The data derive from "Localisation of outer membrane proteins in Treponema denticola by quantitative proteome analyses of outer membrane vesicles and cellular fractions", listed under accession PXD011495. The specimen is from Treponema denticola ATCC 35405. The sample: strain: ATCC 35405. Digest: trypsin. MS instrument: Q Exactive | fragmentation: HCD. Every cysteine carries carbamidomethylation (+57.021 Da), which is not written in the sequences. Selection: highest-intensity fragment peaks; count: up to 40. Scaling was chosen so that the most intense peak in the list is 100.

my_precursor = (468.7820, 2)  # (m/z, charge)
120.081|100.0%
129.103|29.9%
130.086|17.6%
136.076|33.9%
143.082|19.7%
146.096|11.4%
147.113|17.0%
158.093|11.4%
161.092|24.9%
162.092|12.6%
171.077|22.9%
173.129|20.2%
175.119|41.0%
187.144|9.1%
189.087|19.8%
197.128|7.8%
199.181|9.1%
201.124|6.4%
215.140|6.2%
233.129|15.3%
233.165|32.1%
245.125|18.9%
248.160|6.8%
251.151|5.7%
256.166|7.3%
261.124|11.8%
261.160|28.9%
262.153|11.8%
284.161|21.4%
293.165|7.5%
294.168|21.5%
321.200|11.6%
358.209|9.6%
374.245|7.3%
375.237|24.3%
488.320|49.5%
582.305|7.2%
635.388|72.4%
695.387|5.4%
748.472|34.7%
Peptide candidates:
* STLFLLSR - 99%
Formula: C43H73N11O12; Calculated mass: 935.5440 Da; Matched intensity: 70%; Backbone bonds with an ion: 6 of 7; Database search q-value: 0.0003; Taxon: Treponema denticola; Precursor neutral mass: 935.549 Da
Fragment matches:
imm F	120.08
y(1)-NH3	158.09
a(2)	161.09
b(2)-H2O	171.08
internal-LS-CO	173.13
y(1)	175.12
internal-TL-CO	187.14
b(2)	189.09
internal-TL-H2O	197.13
internal-LS	201.12
internal-TL	215.14
internal-LF-CO	233.17
y(2)-NH3	245.13
internal-LF	261.16
y(2)	262.15
b(3)-H2O	284.16
y(3)-NH3	358.21
internal-LFL	374.25
y(3)	375.24
y(4)	488.32
y(5)	635.39
y(6)	748.47